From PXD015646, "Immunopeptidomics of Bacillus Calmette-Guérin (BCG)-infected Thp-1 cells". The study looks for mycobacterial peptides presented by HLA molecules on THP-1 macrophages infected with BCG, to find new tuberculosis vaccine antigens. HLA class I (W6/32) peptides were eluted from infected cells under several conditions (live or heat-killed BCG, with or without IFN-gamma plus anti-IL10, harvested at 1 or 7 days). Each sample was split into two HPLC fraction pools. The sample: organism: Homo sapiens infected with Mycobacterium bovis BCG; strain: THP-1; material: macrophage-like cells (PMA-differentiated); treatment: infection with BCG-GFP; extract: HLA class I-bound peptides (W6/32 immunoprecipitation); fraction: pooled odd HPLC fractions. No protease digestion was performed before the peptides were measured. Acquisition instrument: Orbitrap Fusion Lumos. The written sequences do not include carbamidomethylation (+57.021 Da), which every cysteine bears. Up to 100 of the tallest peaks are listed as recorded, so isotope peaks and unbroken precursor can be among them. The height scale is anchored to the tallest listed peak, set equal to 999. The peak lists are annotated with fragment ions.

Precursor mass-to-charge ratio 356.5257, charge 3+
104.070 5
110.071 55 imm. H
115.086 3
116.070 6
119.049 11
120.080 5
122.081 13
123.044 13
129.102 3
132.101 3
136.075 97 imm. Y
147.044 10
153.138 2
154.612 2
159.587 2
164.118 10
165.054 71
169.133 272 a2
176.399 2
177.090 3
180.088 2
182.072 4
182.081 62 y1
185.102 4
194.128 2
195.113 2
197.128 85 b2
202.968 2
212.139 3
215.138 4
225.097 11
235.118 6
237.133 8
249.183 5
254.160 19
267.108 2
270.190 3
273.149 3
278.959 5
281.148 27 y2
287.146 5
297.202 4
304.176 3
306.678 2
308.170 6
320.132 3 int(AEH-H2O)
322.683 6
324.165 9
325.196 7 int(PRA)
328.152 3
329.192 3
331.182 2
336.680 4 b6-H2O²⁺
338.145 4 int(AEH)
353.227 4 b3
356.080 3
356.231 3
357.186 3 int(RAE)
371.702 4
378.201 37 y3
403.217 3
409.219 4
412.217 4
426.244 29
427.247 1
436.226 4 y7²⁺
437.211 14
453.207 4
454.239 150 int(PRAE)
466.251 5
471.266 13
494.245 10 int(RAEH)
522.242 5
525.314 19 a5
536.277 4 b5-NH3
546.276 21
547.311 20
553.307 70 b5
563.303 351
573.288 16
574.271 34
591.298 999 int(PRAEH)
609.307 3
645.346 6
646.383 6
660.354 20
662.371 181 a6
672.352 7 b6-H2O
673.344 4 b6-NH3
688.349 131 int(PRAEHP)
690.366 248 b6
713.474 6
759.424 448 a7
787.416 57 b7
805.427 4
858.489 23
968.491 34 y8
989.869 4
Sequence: VPRAEHPVY, confident, 99%
Mods: none
Formula: C49H74N14O13
Calculated mass: 1066.5560 Da
Mass error: -0.7 ppm
Matched intensity: 77%
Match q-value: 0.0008
Protein: DNA topoisomerase 2-binding protein 1 (TOPBP1, Q92547)
Order not shown by the fragments: A4-E5